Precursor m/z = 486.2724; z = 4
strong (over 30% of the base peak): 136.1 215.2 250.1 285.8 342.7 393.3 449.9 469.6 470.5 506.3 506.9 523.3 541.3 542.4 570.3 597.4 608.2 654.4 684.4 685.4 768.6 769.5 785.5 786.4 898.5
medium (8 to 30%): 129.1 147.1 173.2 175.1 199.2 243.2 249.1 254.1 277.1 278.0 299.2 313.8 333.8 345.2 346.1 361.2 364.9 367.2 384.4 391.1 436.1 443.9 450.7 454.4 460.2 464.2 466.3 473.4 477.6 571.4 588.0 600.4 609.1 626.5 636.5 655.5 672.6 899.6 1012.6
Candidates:
1. RPISSLNYLLTSHVWR [very high]
Calculated monoisotopic mass: 1941.0585 Da; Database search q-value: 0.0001; Measured neutral mass: 1941.060 Da
Explained peaks:
- 129.1: a1
- 136.1: imm. Y
- 175.1: y1
- 254.1: b2
- 299.2: y4(2+)
- 342.7: y5(2+)
- 361.2: y2
- 367.2: b3
- 393.3: y6(2+)
- 449.9: y7(2+)
- 454.4: b4
- 466.3: b8(2+)
- 506.3: y8(2+)
- 523.3: b9(2+)
- 541.3: b5
- 542.4: b5 M+1
- 588.0: y9(2+)
- 597.4: y4
- 626.5: a6
- 654.4: b6
- 684.4: y5
- 768.6: b7
- 785.5: y6
- 786.4: y6 M+1
- 898.5: y7

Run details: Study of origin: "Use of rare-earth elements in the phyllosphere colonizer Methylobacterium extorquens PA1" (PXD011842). Organism: Methylorubrum extorquens PA1. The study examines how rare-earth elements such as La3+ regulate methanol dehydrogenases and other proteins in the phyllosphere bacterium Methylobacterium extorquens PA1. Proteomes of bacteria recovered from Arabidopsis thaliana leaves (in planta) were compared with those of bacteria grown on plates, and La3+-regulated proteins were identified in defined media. Experimental condition: strain: PA1; material: bacterial cells. enzyme=trypsin. Acquisition: HCD on Orbitrap Fusion. Fragment masses are of low resolution, good to about 0.5 m/z.